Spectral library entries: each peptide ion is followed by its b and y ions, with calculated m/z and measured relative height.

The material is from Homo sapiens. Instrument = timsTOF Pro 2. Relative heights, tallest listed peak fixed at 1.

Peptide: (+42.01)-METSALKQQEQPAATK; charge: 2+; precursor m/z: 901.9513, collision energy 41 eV
<peaks>
303.101, 0.534 b(2)
404.149, 0.658 b(3)
487.287, 0.833 y(5)
562.218, 1.000 b(5)
615.346, 0.900 y(6)
675.302, 0.143 b(6)
931.455, 0.435 b(8)
1000.506, 0.385 y(9)
1128.601, 0.404 y(10)
1188.557, 0.373 b(10)
1312.722, 0.385 y(12)
1316.615, 0.161 b(11)
1555.742, 0.304 b(14)
</peaks>

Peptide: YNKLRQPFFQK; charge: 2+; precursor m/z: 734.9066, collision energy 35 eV
<peaks>
275.171, 0.654 y(2)
278.114, 0.827 b(2)
422.240, 1.000 y(3)
519.293, 0.335 b(4)
569.308, 0.402 y(4)
666.361, 0.452 y(5)
675.394, 0.341 b(5)
794.420, 0.464 y(6)
803.452, 0.525 b(6)
900.505, 0.307 b(7)
1047.573, 0.531 b(8)
1063.605, 0.441 y(8)
1194.642, 0.251 b(9)
1305.743, 0.173 y(10)
1322.700, 0.497 b(10)
</peaks>

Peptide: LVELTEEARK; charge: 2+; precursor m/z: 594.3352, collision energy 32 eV
<peaks>
342.202, 0.516 b(3)
374.251, 0.611 y(3)
632.336, 1.000 y(5)
733.384, 0.730 y(6)
814.419, 0.087 b(7)
846.468, 0.500 y(7)
975.511, 0.452 y(8)
1074.579, 0.556 y(9)
</peaks>

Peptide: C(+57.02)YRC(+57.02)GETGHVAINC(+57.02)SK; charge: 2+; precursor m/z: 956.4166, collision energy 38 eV
<peaks>
508.218, 1.000 y(4)
692.340, 0.524 y(6)
791.408, 0.362 y(7)
1086.536, 0.705 y(10)
1121.425, 0.600 b(9)
1220.494, 0.324 b(10)
</peaks>

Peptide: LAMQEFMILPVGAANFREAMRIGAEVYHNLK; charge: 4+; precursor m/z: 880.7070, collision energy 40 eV
<peaks>
316.169, 0.720 b(3)
374.240, 0.602 y(3)
444.228, 0.594 b(4)
511.299, 0.790 y(4)
573.270, 0.545 b(5)
720.339, 0.566 b(6)
751.401, 0.888 y(13) 2+
773.430, 0.406 y(6)
815.922, 0.825 y(14) 2+
851.379, 0.552 b(7)
945.492, 0.937 b(17) 2+
964.463, 0.070 b(8)
1030.532, 1.000 y(9)
1077.547, 0.189 b(9)
1222.137, 0.867 y(22) 2+
1278.679, 0.482 y(23) 2+
1335.221, 0.699 y(24) 2+
1400.741, 0.469 y(25) 2+
1401.727, 0.476 b(13)
</peaks>

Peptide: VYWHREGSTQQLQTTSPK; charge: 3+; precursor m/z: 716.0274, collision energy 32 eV
<peaks>
244.166, 0.765 y(2)
263.139, 1.000 b(2)
331.198, 0.216 y(3)
432.245, 0.471 y(4)
449.218, 0.510 b(3)
464.725, 0.889 b(7) 2+
515.780, 0.673 y(9) 2+
533.293, 0.614 y(5)
566.304, 0.680 y(10) 2+
586.277, 0.458 b(4)
622.794, 0.824 b(10) 2+
661.352, 0.536 y(6)
686.823, 0.660 b(11) 2+
702.852, 0.680 y(13) 2+
743.365, 0.601 b(12) 2+
774.436, 0.889 y(7)
780.902, 0.614 y(14) 2+
807.395, 0.569 b(13) 2+
849.432, 0.379 y(15) 2+
871.421, 0.464 b(6)
902.494, 0.516 y(8)
942.472, 0.758 y(16) 2+
951.958, 0.771 b(16) 2+
1015.474, 0.556 b(8)
1024.003, 0.503 y(17) 2+
1030.553, 0.085 y(9)
1131.600, 0.458 y(10)
1244.581, 0.131 b(10)
</peaks>

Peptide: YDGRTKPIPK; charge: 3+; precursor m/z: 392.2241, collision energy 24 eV
<peaks>
227.655, 0.264 y(4) 2+
244.166, 0.480 y(2)
279.098, 0.083 b(2)
357.250, 0.216 y(3)
361.185, 0.291 b(6) 2+
409.711, 0.406 b(7) 2+
448.787, 0.287 y(8) 2+
454.302, 0.081 y(4)
466.253, 0.322 b(8) 2+
506.301, 1.000 y(9) 2+
721.363, 0.406 b(6)
931.500, 0.256 b(8)
</peaks>

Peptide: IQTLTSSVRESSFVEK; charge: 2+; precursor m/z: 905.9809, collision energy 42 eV
<peaks>
242.150, 0.627 b(2)
276.155, 0.517 y(2)
343.198, 1.000 b(3)
375.224, 0.834 y(3)
456.282, 0.303 b(4)
609.324, 0.228 y(5)
696.356, 0.427 y(6)
830.462, 0.317 b(8)
981.500, 0.414 y(8)
986.563, 0.759 b(9)
1254.632, 0.131 y(11)
1355.680, 0.331 y(12)
1468.764, 0.269 y(13)
1535.806, 0.352 b(14)
</peaks>

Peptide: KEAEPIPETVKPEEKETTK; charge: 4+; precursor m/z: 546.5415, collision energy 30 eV
<peaks>
278.142, 0.511 b(5) 2+
329.182, 0.307 b(3)
349.208, 0.252 y(3)
458.225, 0.343 b(4)
478.251, 0.365 y(4)
481.245, 0.537 y(8) 2+
545.293, 0.427 y(9) 2+
547.790, 0.420 b(10) 2+
555.277, 0.318 b(5)
594.827, 0.467 y(10) 2+
606.346, 0.737 y(5)
645.351, 0.354 y(11) 2+
668.361, 0.354 b(6)
709.872, 0.423 y(12) 2+
724.885, 0.511 b(13) 2+
735.388, 0.241 y(6)
758.399, 1.000 y(13) 2+
789.406, 0.190 b(14) 2+
894.457, 0.146 b(8)
961.484, 0.204 y(8)
963.507, 0.204 y(17) 2+
1089.579, 0.223 y(9)
1188.647, 0.117 y(10)
</peaks>

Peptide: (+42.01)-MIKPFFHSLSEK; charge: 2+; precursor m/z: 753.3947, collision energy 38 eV
<peaks>
276.155, 0.608 y(2)
363.187, 0.512 y(3)
563.304, 0.608 y(5)
700.362, 0.295 y(6)
847.431, 0.361 y(7)
943.486, 0.554 b(7)
994.499, 0.157 y(8)
1091.552, 1.000 y(9)
1230.634, 0.404 b(10)
1359.677, 0.380 b(11)
</peaks>

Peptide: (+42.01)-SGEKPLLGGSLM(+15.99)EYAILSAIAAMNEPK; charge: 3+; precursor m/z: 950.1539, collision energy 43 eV
<peaks>
244.166, 0.566 y(2)
487.251, 0.349 y(4)
618.292, 0.606 y(5)
689.329, 0.514 y(6)
760.366, 1.000 y(7)
824.451, 0.537 b(8)
873.450, 0.543 y(8)
909.471, 0.120 b(17) 2+
944.487, 0.646 y(9)
952.987, 0.520 b(18) 2+
1031.519, 0.303 y(10)
1144.603, 0.434 y(11)
1181.605, 0.852 b(23) 2+
1257.687, 0.543 y(12)
1328.724, 0.051 y(13)
</peaks>

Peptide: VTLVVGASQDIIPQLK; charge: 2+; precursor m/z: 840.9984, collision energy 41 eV
<peaks>
314.207, 0.188 b(3)
413.276, 0.225 b(4)
485.308, 1.000 y(4)
512.344, 0.572 b(5)
569.366, 0.120 b(6)
598.392, 0.280 y(5)
640.403, 0.478 b(7)
711.476, 0.284 y(6)
727.435, 0.207 b(8)
826.503, 0.129 y(7)
855.493, 0.144 b(9)
954.562, 0.048 y(8)
970.520, 0.140 b(10)
1041.594, 0.133 y(9)
1083.604, 0.194 b(11)
1112.631, 0.225 y(10)
1169.652, 0.725 y(11)
1196.688, 0.144 b(12)
1268.721, 0.168 y(12)
1293.741, 0.205 b(13)
1367.789, 0.111 y(13)
</peaks>

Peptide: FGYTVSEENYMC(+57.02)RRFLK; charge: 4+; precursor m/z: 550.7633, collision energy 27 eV
<peaks>
368.160, 0.477 b(3)
469.208, 0.665 b(4)
568.277, 0.599 b(5)
587.305, 0.553 y(8) 2+
644.326, 0.634 y(9) 2+
708.847, 1.000 y(10) 2+
773.369, 0.416 y(11) 2+
784.351, 0.284 b(7)
816.885, 0.625 y(12) 2+
866.419, 0.300 y(13) 2+
916.943, 0.416 y(14) 2+
1027.437, 0.467 b(9)
</peaks>

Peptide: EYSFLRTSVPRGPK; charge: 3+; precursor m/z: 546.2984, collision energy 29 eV
<peaks>
244.166, 0.280 y(2)
277.674, 0.343 y(5) 2+
301.187, 0.144 y(3)
370.724, 0.262 y(7) 2+
457.288, 0.247 y(4)
499.299, 0.247 y(9) 2+
542.277, 0.269 b(9) 2+
554.341, 0.614 y(5)
555.841, 0.343 y(10) 2+
629.375, 0.233 y(11) 2+
653.409, 0.150 y(6)
668.854, 0.249 b(11) 2+
672.891, 1.000 y(12) 2+
697.365, 0.182 b(12) 2+
740.441, 0.076 y(7)
745.891, 0.520 b(13) 2+
754.423, 0.260 y(13) 2+
841.489, 0.022 y(8)
897.446, 0.137 b(7)
984.479, 0.197 b(8)
1083.547, 0.157 b(9)
</peaks>